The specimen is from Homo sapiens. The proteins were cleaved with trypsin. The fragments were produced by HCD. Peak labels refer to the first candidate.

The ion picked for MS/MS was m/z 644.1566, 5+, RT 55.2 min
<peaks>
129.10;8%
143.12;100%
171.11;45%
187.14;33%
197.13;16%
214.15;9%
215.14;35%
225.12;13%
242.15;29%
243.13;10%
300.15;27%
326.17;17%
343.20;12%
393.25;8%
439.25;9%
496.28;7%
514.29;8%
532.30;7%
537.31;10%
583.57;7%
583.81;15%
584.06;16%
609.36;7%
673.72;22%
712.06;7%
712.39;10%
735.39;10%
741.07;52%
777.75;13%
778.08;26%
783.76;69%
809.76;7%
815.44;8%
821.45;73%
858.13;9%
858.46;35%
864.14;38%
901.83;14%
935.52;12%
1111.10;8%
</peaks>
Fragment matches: 532.30 is y9++, 673.72 is y18+++, 712.06 is y19+++ +D, 1111.10 is y20++ +S, 741.07 is y20+++, 783.76 is y21+++ +Q, 821.45 is y22+++ +I, 864.14 is y23+++ +Q, 901.83 is y24+++ +L, 935.52 is y25+++ +T, 171.11 is b2 +GI, 300.15 is b3 +E, 514.29 is b5 +LT, 129.10 is y1-H2O, 496.28 is b5-H2O, 609.36 is b6-H2O, 143.12 is a2, 187.14 is internal-LT-CO, 197.13 is internal-LT-H2O, 214.15 is internal-LQ-CO, 215.14 is internal-LT, 225.12 is internal-IE-H2O, 242.15 is internal-LQ, 243.13 is internal-IE, 343.20 is internal-TLQ, 712.39 is y19+++ isotope
Assignment: GIELTLQIQSDTGVRATLKEFKERLAGDK, 0.90
PTMs: none
Formula: C140H238N40O46
Monoisotopic mass: 3215.7514 Da
Error: -1.5 ppm
Taxon: Homo sapiens
Stretches of unproven order: G1-I2, T12-E20, F21-K29